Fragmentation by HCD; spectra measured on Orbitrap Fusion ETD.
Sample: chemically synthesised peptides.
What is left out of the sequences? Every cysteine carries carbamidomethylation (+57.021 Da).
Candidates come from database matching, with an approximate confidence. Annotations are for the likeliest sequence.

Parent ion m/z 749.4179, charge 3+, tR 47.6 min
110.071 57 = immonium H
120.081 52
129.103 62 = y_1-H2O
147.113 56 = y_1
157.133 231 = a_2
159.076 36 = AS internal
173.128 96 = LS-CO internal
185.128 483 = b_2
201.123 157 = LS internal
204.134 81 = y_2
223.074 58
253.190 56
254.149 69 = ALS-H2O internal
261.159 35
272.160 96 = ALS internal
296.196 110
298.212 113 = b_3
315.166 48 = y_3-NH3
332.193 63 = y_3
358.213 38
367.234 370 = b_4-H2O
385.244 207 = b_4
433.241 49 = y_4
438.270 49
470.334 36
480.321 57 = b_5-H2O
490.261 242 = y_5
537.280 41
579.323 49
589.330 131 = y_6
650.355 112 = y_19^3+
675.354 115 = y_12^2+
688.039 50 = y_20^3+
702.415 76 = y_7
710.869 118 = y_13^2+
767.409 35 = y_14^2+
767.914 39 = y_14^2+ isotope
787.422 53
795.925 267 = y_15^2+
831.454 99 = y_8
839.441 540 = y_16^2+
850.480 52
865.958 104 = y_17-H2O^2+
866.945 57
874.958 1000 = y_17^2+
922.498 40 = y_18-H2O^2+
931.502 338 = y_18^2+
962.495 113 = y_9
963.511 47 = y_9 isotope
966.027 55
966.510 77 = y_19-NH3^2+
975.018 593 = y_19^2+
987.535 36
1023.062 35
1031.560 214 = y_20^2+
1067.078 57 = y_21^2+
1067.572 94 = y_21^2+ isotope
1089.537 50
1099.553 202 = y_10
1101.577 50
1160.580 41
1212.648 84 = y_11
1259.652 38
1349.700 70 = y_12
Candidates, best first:
  LALSIASGLAHLHMEIVGTQGK [0.99]
PTMs: none; Molecular formula: C99H168N28O29S; Calculated monoisotopic mass: 2245.2253 Da; Share of listed intensity explained: 88%; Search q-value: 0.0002; Precursor neutral mass: 2245.232 Da; Residues whose order the peaks leave open: none